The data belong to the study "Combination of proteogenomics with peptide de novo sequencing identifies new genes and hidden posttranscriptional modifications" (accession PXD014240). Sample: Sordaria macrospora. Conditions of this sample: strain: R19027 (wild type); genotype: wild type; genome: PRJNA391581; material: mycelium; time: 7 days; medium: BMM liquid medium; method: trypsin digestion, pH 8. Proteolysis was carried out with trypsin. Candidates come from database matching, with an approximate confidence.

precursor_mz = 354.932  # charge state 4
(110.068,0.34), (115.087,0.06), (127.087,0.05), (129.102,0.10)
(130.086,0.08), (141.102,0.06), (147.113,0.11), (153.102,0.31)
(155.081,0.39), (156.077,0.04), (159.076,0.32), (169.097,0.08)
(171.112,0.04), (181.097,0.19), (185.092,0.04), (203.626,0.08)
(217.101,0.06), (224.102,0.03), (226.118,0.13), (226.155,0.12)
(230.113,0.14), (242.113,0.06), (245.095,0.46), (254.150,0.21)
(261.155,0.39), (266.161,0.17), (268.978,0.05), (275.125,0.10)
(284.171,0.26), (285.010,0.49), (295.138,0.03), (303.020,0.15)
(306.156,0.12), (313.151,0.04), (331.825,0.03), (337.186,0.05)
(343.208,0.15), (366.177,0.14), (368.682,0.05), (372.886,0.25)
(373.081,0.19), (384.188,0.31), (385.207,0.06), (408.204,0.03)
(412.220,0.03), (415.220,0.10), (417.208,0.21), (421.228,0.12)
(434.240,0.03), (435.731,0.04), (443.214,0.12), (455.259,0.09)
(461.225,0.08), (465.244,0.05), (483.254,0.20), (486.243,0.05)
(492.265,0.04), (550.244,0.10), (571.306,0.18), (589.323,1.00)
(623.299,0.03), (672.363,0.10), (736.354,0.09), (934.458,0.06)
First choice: SAAPGVTPM(ox)PAHHK
Conf.: 99%
Mods: oxidation on M9; Formula: C61H97N19O18S; Monoisotopic mass: 1415.6980 Da; Intensity explained: 46%; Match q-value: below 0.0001; Protein's organism: Sordaria macrospora; Measured neutral mass: 1415.699 Da; Termini: one end was not made by the enzyme; Stretches of unproven order: S1-A2, P4-G5
Assigned peaks:
  147.113 y1
  284.171 y2
  421.228 y3
  492.265 y4
  589.323 y5
  736.354 y6
  368.682 y6^2+
  417.208 y7^2+
  934.458 y8
  159.076 b2
  230.113 b3
  384.188 b5
  483.254 b6
  129.102 y1-18
  130.086 y1-17
  266.161 y2-18
  385.207 y7-64^2+
  366.177 b5-18
  465.244 b6-18
  455.259 a6
  226.118 int. APG
  254.150 int. PGV
  306.156 int. PAH
  443.214 int. PAHH
  550.244 int. PM(ox)PAH